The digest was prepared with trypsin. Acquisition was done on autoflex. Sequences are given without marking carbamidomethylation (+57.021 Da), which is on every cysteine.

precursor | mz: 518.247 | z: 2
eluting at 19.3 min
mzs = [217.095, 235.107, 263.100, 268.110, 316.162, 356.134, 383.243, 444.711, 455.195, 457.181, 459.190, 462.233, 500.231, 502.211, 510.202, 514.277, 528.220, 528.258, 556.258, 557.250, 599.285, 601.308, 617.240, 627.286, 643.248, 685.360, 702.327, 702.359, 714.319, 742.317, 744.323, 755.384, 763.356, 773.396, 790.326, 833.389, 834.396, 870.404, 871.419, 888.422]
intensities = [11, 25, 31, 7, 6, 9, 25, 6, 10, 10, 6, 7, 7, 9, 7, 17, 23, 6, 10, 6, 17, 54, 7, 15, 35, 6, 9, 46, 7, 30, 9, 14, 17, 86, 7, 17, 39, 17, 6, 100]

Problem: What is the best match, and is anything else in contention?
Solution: FDATSMHVK (prob. 0.99)

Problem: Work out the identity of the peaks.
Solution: 235.11 [a2]; 263.10 [b2]; 383.24 [y3]; 444.71 [y8(2+)]; 514.28 [y4]; 601.31 [y5]; 702.36 [y6]; 755.38 [y7-H2O]; 773.40 [y7]; 790.33 [b7]; 870.40 [y8-H2O]; 888.42 [y8]